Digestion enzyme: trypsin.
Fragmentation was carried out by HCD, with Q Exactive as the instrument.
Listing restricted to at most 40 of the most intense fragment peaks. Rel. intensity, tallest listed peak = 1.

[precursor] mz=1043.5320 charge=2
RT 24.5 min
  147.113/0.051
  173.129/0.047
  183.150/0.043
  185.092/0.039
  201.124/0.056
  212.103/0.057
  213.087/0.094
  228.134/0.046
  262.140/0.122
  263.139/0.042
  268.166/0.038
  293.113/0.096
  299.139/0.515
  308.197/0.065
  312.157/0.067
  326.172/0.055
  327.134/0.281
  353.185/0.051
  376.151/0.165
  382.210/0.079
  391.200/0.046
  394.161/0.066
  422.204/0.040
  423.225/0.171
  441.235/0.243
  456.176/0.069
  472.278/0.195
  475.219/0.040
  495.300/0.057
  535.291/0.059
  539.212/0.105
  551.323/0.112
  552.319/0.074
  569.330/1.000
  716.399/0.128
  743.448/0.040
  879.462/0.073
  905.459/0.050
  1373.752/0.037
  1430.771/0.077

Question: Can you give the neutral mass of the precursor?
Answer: 2085.049 Da, where the mass equals 2 times (m/z − 1.00728).

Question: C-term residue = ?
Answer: Lysine [K].

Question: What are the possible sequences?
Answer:
1) YYETVGPGLNIYFPPIDK [99%]

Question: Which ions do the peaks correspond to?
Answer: 147.11 = y1 | 173.13 = internal TV-CO | 201.12 = internal TV | 212.10 = internal GPG | 228.13 = internal LN | 262.14 = y2 | 268.17 = internal PGL | 293.11 = internal YE | 299.14 = a2 | 308.20 = internal PPI | 326.17 = internal PID | 327.13 = b2 | 376.15 = internal YET-H2O | 382.21 = internal PGLN | 391.20 = internal NIY | 394.16 = internal YET | 423.23 = internal PPID | 456.18 = b3 | 472.28 = y4 | 539.21 = b4-H2O | 551.32 = y5-H2O | 569.33 = y5 | 716.40 = y6 | 879.46 = y7 | 1373.75 = y12 | 1430.77 = y13